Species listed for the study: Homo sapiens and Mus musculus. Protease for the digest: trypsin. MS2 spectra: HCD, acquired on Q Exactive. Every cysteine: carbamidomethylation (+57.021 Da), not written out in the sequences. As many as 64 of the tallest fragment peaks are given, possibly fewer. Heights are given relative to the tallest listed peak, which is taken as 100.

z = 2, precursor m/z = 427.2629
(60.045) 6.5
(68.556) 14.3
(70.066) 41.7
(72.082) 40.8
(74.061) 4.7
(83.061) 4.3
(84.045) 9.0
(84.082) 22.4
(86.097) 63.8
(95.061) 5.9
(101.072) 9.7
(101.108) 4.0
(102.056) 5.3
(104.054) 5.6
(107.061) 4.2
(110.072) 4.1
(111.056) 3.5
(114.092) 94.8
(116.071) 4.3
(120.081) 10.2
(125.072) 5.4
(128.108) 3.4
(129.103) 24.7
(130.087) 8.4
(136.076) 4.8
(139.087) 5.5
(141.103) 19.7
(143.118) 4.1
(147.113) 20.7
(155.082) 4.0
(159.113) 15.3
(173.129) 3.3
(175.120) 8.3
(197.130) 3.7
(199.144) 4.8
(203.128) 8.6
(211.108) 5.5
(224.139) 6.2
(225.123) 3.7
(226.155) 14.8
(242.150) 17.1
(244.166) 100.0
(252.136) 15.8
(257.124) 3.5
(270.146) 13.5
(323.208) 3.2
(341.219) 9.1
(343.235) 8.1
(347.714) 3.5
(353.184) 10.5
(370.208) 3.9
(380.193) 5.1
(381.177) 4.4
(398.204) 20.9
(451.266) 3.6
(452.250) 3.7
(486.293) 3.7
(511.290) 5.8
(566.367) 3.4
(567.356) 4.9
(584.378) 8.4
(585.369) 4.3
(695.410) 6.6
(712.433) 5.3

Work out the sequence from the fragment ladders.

Converting the precursor at m/z 427.2629 (2+) to neutral mass gives 852.511 Da.

y ions in order from the C-terminus, measured from water plus a proton (19.018):
y1 147.113: +128.095 = K
y2 244.166: +97.053 = P
y3 343.235: +99.069 = V
y5 584.378: +241.143 = a gap that could be L/I + Q
y6 712.433: +128.055 = Q
The gap from the last y ion to the whole peptide (MH+) is 141.09, which corresponds to V with the terminal +42.01

b-ion ladder, read starting at the N-terminus, from a single proton (1.007):
b? 270.146: +269.139 = residues left unassigned
b? 398.204: +128.058 = Q
b? 511.290: +113.086 = L/I
The whole peptide (MH+ - H2O) lies 324.22 above the last b ion, matching residues left unassigned

The peptide [Acetyl]-VQQLVPK is the match, with a theoretical mass of 852.507 Da. These steps cannot tell L from I.

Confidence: strong, 90%
Peak assignments:
- y2, 244.166
- a1, 114.092
- L/I immonium, 86.097
- P immonium, 70.066
- V immonium, 72.082
- y1-H2O, 129.103
- K-NH3 immonium, 84.082
- b3, 398.204
- y1, 147.113
- a2, 242.150
- b2-H2O, 252.136
- y2-H2O, 226.155
- b2, 270.146
- Q immonium, 101.072
- internal-QLV, 341.219
- Q-NH3 immonium, 84.045
- y5, 584.378
- y1-NH3, 130.087
- y3, 343.235
- y6-NH3, 695.410
- b4, 511.290
- y6, 712.433
- b3-H2O, 380.193
- y5-NH3, 567.356
- b3-NH3, 381.177
- K immonium, 101.108
- a3, 370.208
- internal-VP, 197.130
- internal-QQ, 257.124